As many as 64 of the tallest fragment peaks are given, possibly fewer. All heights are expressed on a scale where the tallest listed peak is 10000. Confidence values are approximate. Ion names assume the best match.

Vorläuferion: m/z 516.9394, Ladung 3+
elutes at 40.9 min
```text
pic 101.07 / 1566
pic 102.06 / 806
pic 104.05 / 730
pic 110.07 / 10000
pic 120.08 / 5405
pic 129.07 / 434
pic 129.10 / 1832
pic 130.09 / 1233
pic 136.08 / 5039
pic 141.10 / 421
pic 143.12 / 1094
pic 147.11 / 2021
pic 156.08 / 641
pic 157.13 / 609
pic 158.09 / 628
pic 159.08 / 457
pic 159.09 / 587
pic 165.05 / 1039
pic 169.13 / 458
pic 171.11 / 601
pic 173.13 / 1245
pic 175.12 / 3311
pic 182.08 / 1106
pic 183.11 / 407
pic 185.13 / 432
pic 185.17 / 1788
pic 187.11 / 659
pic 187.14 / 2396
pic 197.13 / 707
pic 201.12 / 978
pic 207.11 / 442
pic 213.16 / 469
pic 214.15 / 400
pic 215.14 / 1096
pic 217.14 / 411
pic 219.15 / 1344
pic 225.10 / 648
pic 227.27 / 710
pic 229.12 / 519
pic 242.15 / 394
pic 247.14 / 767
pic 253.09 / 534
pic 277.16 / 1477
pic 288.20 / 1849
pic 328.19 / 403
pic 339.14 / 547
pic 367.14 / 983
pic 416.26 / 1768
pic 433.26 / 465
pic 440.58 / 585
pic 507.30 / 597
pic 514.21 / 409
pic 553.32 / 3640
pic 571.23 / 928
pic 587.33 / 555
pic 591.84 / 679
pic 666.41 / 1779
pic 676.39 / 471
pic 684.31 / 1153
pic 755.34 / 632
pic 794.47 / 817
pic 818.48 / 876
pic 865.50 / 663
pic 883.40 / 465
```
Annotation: 175.12 is y1 +R, 288.20 is y2 +L, 416.26 is y3 +Q, 553.32 is y4 +H, 277.16 is y4++, 666.41 is y5 +L, 794.47 is y6 +Q, 865.50 is y7 +A, 433.26 is y7++, 591.84 is y10++ +FGL, 440.58 is y11+++ +H, 367.14 is b3 +[Carbamyl]-ADH, 514.21 is b4 +F, 571.23 is b5 +G, 684.31 is b6 +L, 755.34 is b7 +A, 883.40 is b8 +Q, 158.09 is y1-NH3, 339.14 is a3, 143.12 is internal GL-CO, 157.13 is internal LA-CO, 171.11 is internal GL, 185.13 is internal LA, 214.15 is internal QL-CO, 225.10 is internal DH-CO, 242.15 is internal QL, 253.09 is internal DH, 101.07 is Q immonium, 110.07 is H immonium, 120.08 is F immonium
Ranking:
#1 [Carbamyl]-ADHFGLAQLHQLR - 80%
#2 something else - 20%

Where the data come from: Digest: trypsin. Fragment ions were generated by HCD.